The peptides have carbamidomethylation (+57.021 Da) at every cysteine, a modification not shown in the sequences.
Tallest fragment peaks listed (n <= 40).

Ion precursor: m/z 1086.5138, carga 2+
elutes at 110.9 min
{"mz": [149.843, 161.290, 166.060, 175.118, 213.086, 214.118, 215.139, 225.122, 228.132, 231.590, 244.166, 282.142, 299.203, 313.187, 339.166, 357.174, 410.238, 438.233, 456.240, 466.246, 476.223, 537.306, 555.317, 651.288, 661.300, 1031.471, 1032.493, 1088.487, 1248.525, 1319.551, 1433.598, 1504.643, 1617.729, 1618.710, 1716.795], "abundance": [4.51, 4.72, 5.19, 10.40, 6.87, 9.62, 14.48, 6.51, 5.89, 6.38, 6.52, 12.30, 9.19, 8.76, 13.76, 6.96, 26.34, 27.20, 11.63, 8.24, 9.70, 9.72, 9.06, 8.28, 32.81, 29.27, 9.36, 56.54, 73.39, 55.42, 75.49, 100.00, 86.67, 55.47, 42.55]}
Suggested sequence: EIGGVVLANACGPCIGQWDR [0.99]
Modifications: only the fixed ones
Elemental formula: C92H146N28O29S2
Monoisotopic mass: 2171.0252 Da
Matched intensity: 83%
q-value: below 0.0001
Order not shown by the fragments: E1-G4, P13-I15, G16-Q17, W18-D19
Fragment ions: 1504.64 = y13, 1617.73 = y14, 1433.60 = y12, 1248.53 = y10, 1088.49 = y9, 1319.55 = y11, 1716.80 = y15, 661.30 = y5, 1031.47 = y8, 438.23 = b5-H2O, 215.14 = a2, 339.17 = b4-H2O, 282.14 = b3-H2O, 456.24 = b5, 175.12 = y1, 537.31 = b6-H2O, 476.22 = y3, 214.12 = internal GGV, 555.32 = b6, 313.19 = internal GGVV, 651.29 = y11-H2O^2, 357.17 = b4, 225.12 = b2-H2O, 228.13 = internal IGG

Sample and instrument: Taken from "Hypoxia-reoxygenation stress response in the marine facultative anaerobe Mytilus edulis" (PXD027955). The sample originates from Mytilus edulis. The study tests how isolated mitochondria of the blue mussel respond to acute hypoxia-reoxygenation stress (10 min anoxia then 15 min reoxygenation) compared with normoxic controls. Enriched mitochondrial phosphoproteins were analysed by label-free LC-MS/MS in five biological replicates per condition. Recorded for this sample: material: digestive gland mitochondria; extract: phosphoprotein enrichment; treatment: hypoxia-reoxygenation (10 min anoxia, 15 min reoxygenation). Protein cleavage by trypsin. Tandem mass spectra were obtained on Q Exactive.